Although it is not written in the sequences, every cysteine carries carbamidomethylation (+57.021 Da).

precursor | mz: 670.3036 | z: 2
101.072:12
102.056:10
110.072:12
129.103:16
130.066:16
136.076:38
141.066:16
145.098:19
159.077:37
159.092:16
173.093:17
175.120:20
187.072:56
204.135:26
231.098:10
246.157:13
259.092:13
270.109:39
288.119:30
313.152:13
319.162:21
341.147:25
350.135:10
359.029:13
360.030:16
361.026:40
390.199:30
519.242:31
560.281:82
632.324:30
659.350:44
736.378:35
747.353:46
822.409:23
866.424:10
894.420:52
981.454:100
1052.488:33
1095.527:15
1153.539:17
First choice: GETASFDIEADGK
Estimated probability: 99%
Calculated monoisotopic mass: 1338.5939 Da; Mass error: -1.0 ppm; Intensity explained: 59%; Bond coverage: 10 of 12; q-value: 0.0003; Measured neutral mass: 1338.593 Da; Order taken from the database: G1-E2, G12-K13
Explained peaks: y2 = 204.135, y3 = 319.162, y4 = 390.199, y5 = 519.242, y6 = 632.324, y7 = 747.353, y8 = 894.420, y9 = 981.454, y10 = 1052.488, y11 = 1153.539, b2 = 187.072, b3 = 288.119, y1-H2O = 129.103, b3-H2O = 270.109, b4-H2O = 341.147, a2 = 159.077, internal-TA-CO = 145.098, internal-TA = 173.093, internal-ET = 231.098, internal-SFD = 350.135, imm. E = 102.056

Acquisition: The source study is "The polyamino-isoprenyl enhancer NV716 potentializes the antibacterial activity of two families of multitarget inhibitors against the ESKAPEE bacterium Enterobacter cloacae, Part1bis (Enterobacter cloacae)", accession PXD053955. Taxonomy: Enterobacter cloacae. The sample: strain: ATCC 23355; material: cell lysate; extract: streptavidin enrichment of click-labelled proteins. Proteolysis: trypsin. Instrument for these spectra: Q Exactive Plus. These are deconvoluted peaks, so an ion of higher charge, the precursor included, can appear at its 1+ m/z.